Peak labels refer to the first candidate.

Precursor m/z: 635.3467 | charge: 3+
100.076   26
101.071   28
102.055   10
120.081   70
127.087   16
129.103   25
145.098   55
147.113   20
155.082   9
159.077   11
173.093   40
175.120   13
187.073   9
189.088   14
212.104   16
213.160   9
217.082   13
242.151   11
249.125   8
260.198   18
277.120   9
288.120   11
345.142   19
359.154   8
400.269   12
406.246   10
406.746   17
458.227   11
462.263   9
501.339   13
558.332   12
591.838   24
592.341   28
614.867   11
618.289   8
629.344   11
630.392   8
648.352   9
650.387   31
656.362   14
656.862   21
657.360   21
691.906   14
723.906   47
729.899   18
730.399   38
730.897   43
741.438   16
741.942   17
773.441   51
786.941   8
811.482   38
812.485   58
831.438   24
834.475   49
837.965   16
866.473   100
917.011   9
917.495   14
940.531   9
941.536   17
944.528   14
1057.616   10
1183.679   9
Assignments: y16++ 866.473 | a2+ 145.098 | y14++ 773.441 | y16-CH4SO++ 834.475 | y13++ 723.906 | b2+ 173.093 | y12++ 650.387 | y1-H2O+ 129.103 | y1+ 147.113 | y2+ 260.198 | y14-CH4SO++ 13C 741.942 | y15++ 837.965 | b3-H2O+ 212.104 | y14-CH4SO++ 741.438 | y13-CH4SO++ 691.906 | y5+ 501.339 | y10++ 558.332 | internal TGE 288.120 | internal GAL 242.151 | b5+ 458.227 | y11++ 614.867 | p-H2O+++ 629.344 | imm E 102.055 | b2-H2O+ 155.082 | y17++ 917.011 | y6+ 630.392 | b4+ 359.154
Best hit: ATGEVM(ox)AIDRTLEGALLK
P(correct): 99%
Monoisotopic mass: 1903.0085 Da
Precursor error: +5.1 ppm
Explained intensity: 47%
Bonds covered: 12 of 17
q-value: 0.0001
Precursor neutral mass: 1903.018 Da
Residues the ladder does not order: D9-L12, G14-L16

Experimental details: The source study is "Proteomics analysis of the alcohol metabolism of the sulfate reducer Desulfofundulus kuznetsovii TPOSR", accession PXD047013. Sample: Desulfofundulus sp. TPOSR. Sample details: strain: TPOSR (DSM 110707); genome: GCF_011393055.1; material: cells; treatment: lactate (20 mM) as electron donor; time: mid-exponential phase. Enzymatic digestion was performed using trypsin. Setup: Orbitrap Exploris 480, HCD.